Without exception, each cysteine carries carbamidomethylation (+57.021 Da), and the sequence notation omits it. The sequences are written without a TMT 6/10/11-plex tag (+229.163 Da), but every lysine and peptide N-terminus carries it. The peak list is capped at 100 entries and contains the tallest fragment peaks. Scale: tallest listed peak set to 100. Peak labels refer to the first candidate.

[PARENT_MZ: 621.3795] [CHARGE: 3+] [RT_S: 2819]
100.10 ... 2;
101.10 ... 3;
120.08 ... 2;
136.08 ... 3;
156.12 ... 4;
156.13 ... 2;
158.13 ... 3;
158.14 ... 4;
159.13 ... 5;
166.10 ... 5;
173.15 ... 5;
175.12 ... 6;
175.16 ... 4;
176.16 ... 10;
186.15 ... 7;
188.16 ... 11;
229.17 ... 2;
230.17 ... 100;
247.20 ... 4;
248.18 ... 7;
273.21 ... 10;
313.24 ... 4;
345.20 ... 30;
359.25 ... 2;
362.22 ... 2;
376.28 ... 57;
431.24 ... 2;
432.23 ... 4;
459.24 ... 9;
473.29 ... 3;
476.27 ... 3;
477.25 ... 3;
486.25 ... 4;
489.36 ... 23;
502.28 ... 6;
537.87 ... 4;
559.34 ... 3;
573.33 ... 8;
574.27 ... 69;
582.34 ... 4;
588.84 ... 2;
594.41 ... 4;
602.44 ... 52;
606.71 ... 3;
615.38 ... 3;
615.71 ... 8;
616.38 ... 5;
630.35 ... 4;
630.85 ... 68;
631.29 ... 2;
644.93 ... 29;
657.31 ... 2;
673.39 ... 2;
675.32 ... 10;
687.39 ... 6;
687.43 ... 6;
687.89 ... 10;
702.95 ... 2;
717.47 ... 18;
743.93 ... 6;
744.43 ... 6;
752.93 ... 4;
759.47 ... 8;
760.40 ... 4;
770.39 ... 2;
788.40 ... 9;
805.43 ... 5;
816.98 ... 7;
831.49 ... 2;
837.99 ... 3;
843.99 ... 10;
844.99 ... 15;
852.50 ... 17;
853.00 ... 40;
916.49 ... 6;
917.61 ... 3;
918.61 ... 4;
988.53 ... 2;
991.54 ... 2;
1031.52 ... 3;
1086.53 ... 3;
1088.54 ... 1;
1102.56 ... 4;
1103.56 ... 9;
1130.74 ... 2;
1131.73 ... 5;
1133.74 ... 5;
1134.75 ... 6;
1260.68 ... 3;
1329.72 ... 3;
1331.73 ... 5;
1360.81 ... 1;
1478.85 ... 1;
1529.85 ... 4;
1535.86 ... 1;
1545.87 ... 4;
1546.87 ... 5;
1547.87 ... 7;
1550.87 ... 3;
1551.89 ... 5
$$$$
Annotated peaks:
m/z 376.28: y(1) +K
m/z 489.36: y(2) +L
m/z 602.44: y(3) +L
m/z 717.47: y(4) +D
m/z 537.87: y(5) 2+ +K
m/z 594.41: y(6) 2+ +L
m/z 644.93: y(7) 2+ +T
m/z 759.47: y(9) 2+ +ND
m/z 345.20: b(1) +D
m/z 459.24: b(2) +N
m/z 574.27: b(3) +D
m/z 675.32: b(4) +T
m/z 788.40: b(5) +L
m/z 573.33: b(6) 2+ +K
m/z 1260.68: b(7) +D
m/z 630.85: b(7) 2+
m/z 687.39: b(8) 2+ +L
m/z 743.93: b(9) 2+ +L
m/z 359.25: y(1)-NH3
m/z 657.31: b(4)-H2O
m/z 770.39: b(5)-H2O
m/z 431.24: a(2)
m/z 760.40: a(5)
m/z 615.38: p-H2O 3+
m/z 615.71: p-NH3 3+
m/z 473.29: internal KD
m/z 687.43: internal DTLK
m/z 230.17: intact tag
m/z 687.89: b(8) 2+ isotope
m/z 744.43: b(9) 2+ isotope
Possible sequences:
1. DNDTLKDLLK	near certain, 99%
PTMs: only the fixed ones
Chemical formula: C74[13C]12H147N16[15N]3O25
Precursor error: +2.0 ppm
Share of listed intensity explained: 62%
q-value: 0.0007
From protein: Golgi reassembly-stacking protein 2 (Gorasp2, Q99JX3)
Location: 51-60
Organism: Mus musculus
Measured neutral mass: 1861.117 Da
Stretches of unproven order: none

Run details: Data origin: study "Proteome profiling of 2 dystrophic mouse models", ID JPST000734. The sample was obtained from Mus musculus. Digestion protease: trypsin. Measured on Q Exactive (HCD).